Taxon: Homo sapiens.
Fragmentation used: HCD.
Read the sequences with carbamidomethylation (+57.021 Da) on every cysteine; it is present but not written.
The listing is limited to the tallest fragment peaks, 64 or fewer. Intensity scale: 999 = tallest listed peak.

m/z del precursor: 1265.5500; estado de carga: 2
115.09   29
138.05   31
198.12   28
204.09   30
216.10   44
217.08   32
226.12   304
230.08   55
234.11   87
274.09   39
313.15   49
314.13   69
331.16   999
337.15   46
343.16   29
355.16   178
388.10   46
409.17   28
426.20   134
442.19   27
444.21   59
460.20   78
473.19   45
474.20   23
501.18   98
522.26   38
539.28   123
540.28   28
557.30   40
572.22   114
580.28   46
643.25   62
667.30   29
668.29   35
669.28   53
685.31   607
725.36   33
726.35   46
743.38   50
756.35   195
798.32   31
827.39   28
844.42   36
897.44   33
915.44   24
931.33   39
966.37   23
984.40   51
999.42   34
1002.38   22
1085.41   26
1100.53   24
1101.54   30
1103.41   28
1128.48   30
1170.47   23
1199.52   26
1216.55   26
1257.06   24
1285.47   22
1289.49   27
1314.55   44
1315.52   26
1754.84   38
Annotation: int(PQ-CO) = 198.12, y2-H2O = 216.10, y2-NH3 = 217.08, int(PQ) = 226.12, b2 = 230.08, y2 = 234.11, y3-H2O = 313.15, y3-NH3 = 314.13, y3 = 331.16, int(PQE-H2O) = 337.15, b3 = 343.16, int(PQE) = 355.16, b4-H2O = 426.20, y4-H2O = 442.19, b4 = 444.21, y4 = 460.20, int(WTAD) = 474.20, b5-H2O = 539.28, b5 = 557.30, y6-H2O = 667.30, y6-NH3 = 668.29, y6 = 685.31, b6-H2O = 725.36, b6-NH3 = 726.35, b6 = 743.38, y7 = 756.35, b7-NH3 = 827.39, b7 = 844.42, b8-H2O = 897.44, y10 = 999.42, y11 = 1128.48, b11-NH3 = 1199.52, b11 = 1216.55, y13 = 1314.55
Likeliest peptide: DNLTLWTADN(deam)AGEEGGEAPQEPQS
Confidence: very high
Modified residues: deamidation on N10; Elemental formula: C105H156N28O45; Mass error: +3.0 ppm; Protein match: 14-3-3 protein sigma (SFN, P31947); Position in protein: 225-248; Stretches of unproven order: D1-N2, A8-A11, G12-E13, G15-E17, P19-Q20, Q23-S24